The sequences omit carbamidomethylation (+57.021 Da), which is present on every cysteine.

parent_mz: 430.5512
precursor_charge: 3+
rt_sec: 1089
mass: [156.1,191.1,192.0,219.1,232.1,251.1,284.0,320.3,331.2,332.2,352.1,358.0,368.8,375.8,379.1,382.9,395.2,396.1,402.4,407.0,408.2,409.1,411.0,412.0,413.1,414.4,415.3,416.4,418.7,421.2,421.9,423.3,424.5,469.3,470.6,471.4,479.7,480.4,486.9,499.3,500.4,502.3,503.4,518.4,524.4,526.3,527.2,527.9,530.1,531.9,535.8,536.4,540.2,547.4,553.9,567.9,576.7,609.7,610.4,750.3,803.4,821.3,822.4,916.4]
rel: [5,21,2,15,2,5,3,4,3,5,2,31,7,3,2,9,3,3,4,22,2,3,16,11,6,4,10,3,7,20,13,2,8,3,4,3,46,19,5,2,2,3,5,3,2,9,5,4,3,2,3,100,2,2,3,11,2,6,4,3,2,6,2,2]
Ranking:
#1 AFIHASHLQEH 99%
Modified residues: none
Elemental formula: C58H84N18O16
Monoisotopic mass: 1288.6313 Da
Explained intensity: 59%
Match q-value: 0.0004
Measured neutral mass: 1288.632 Da
Peptide ends: one end was not made by the enzyme
Annotated peaks:
* 156.1 = y1 +H
* 526.3 = y4 +LQE
* 750.3 = y6 +SH
* 375.8 = y6^2
* 821.3 = y7 +A
* 411.0 = y7^2
* 479.7 = y8^2 +H
* 536.4 = y9^2 +I
* 358.0 = y9^3
* 609.7 = y10^2 +F
* 407.0 = y10^3
* 219.1 = b2 +AF
* 469.3 = b4 +IH
* 540.2 = b5 +A
* 382.9 = b7^2 +SH
* 567.9 = b10^2 +LQE
* 191.1 = a2
* 822.4 = y7 iso1

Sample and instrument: Sample conditions: run type: standard; material: synthetic tryptic peptide pool. The peptide ions were fragmented by CID; the mass spectrometer was Orbitrap Fusion ETD. The fragment scans are low resolution (about ±0.5 m/z). The peptides are synthetic standards.